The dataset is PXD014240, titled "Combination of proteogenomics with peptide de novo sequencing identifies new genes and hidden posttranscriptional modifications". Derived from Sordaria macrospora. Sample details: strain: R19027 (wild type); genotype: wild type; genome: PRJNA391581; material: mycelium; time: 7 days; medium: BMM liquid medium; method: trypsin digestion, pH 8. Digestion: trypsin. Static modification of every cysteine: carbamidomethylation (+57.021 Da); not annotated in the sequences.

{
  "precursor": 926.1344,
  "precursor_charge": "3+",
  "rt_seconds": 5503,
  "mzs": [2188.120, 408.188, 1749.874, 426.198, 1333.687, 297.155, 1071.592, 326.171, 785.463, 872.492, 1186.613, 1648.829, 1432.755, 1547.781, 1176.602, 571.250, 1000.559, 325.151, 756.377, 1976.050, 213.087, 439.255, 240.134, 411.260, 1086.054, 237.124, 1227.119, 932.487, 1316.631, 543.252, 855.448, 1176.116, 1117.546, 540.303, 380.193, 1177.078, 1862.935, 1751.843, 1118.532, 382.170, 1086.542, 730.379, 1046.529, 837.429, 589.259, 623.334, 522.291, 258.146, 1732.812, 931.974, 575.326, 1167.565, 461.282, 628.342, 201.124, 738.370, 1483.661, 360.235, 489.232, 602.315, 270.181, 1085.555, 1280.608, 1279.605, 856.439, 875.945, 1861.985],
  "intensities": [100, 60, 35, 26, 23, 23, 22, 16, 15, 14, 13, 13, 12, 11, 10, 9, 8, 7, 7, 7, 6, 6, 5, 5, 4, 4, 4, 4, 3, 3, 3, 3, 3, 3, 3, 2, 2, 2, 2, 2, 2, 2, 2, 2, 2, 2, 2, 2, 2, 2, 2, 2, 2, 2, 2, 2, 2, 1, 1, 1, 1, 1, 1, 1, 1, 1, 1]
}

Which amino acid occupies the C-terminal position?
Arginine (R)

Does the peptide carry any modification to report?
Yes, this peptide carries cyclisation to pyroglutamate on the N-terminus.

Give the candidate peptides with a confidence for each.
(-17.03)-QGGVTYPDLITTDVFDAQSPLNTGKR - 0.99

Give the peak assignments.
201.124  internal-VT
213.087  internal-PD
240.134  internal-GVT-H2O
258.146  internal-GVT
297.155  a4
325.151  b4
326.171  internal-PDL
360.235  y3
408.188  b5-H2O
426.198  b5
439.255  internal-PDLI
461.282  y4
489.232  internal-YPDL
540.303  internal-PDLIT
571.250  b6-H2O
575.326  y5
589.259  b6
785.463  y7
872.492  y8
1000.559  y9
1071.592  y10
1085.555  y20-H2O 2+
1086.054  y20-NH3 2+
1186.613  y11
1333.687  y12
1432.755  y13
1547.781  y14
1648.829  y15
1749.874  y16
1976.050  y18
2188.120  y20

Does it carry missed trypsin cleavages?
The peptide has 1, after K25.

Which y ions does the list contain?
y3, y4, y5, y7, y8, y9, y10, y11, y12, y13, y14, y15, y16, y18 and y20.